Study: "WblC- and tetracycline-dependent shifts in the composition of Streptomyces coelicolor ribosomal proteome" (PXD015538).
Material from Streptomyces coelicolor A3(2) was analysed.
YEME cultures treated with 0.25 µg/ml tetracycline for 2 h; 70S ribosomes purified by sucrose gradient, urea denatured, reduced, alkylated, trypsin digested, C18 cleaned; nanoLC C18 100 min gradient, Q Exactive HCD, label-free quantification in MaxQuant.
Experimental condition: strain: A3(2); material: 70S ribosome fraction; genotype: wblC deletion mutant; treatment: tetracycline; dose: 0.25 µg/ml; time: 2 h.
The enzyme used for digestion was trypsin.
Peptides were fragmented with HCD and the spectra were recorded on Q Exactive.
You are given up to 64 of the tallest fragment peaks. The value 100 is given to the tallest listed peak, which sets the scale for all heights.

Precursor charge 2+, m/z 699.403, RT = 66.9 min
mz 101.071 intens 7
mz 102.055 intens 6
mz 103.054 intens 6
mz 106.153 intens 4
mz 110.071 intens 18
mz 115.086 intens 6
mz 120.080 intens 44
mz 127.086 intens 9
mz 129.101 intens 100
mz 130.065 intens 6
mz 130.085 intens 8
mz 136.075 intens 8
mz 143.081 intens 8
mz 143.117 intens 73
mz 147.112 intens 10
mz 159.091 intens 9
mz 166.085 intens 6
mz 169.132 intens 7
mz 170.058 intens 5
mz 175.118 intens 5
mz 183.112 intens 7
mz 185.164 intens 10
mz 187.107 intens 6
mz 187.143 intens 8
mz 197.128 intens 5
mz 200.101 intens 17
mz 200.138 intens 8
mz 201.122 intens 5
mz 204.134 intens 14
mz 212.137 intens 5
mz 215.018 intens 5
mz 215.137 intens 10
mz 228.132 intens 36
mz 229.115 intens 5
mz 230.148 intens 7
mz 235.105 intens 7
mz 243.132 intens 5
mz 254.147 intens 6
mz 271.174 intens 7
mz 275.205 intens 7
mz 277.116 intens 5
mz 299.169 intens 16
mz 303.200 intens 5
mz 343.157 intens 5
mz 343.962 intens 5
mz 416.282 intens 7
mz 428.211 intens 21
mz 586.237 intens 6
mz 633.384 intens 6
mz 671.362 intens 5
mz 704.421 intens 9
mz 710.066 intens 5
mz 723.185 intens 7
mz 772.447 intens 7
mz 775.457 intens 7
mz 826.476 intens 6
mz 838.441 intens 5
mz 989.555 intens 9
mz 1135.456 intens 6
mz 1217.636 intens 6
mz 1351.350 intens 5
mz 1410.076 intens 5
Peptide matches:
#1 [Carbamidomethyl]-IGAEVVAGDILVGK (75%)
#2 another sequence or form (25%)
Neutral mass: 1396.791 Da
Peak labels: 147.112 (y_1+); 204.134 (y_2+); 303.200 (y_3+); 416.282 (y_4+); 772.447 (y_8+); 228.132 (b_2+); 299.169 (b_3+); 428.211 (b_4+); 129.101 (y_1-H2O+); 130.085 (y_1-NH3+); 187.107 (y_2-NH3+); 143.117 (a_1+); 200.138 (a_2+); 271.174 (a_3+); 343.157 (int(VAGD)); 102.055 (immonium E)